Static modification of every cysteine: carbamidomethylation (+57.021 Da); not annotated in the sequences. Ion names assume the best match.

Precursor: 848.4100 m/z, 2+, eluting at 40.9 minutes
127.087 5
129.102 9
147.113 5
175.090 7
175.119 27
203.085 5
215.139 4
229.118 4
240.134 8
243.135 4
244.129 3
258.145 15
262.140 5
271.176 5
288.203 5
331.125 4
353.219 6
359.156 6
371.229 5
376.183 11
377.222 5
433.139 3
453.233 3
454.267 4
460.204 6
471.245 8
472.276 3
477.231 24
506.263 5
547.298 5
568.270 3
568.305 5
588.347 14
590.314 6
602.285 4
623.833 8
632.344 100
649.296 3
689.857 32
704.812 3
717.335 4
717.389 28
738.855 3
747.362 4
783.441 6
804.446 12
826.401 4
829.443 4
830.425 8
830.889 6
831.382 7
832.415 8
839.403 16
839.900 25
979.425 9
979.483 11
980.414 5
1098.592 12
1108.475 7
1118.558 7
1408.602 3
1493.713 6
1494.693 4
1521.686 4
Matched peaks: 175.119 is y1 +R; 288.203 is y2 +L; 588.347 is y5 +ATQ; 717.389 is y6 +E; 832.415 is y7 +D; 979.483 is y8 +F; 632.344 is y10^2+ +KR; 689.857 is y11^2+ +D; 203.085 is b2 +AM; 433.139 is b4 +DD; 717.335 is b6 +KR; 979.425 is b8 +FD; 1108.475 is b9 +E; 704.812 is b12^2+ +ATQ; 271.176 is y2-NH3; 1118.558 is y9-NH3; 623.833 is y10-NH3^2+; 738.855 is y12-NH3^2+; 175.090 is a2; 839.403 is prec-H2O^2+; 839.900 is prec-NH3^2+; 244.129 is internal-DK; 359.156 is internal-DDK; 547.298 is internal-DKRF
Peptide: AMDDKRFDEATQLR (confident)
PTMs: none
Formula: C70H114N22O25S
Monoisotopic mass: 1694.8046 Da
Mass error: +0.5 ppm
Intensity explained: 58%
Bond coverage: 9 of 13
Organism: Homo sapiens
Residues the ladder does not order: A1-M2, K5-R6, A10-Q12

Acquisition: The sample analysed here came from Homo sapiens. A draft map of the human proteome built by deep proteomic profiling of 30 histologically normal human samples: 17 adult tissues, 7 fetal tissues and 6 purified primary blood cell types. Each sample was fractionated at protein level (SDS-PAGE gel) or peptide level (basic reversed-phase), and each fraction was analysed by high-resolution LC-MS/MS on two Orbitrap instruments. The sample: clinical group: histologically normal; time: adult; material: testis; extract: basic reversed-phase peptide fractionation; method: basic reversed-phase fractionation, LTQ Orbitrap Elite; fraction: 23. Peptides were generated by digestion with trypsin. Ion dissociation was performed by HCD.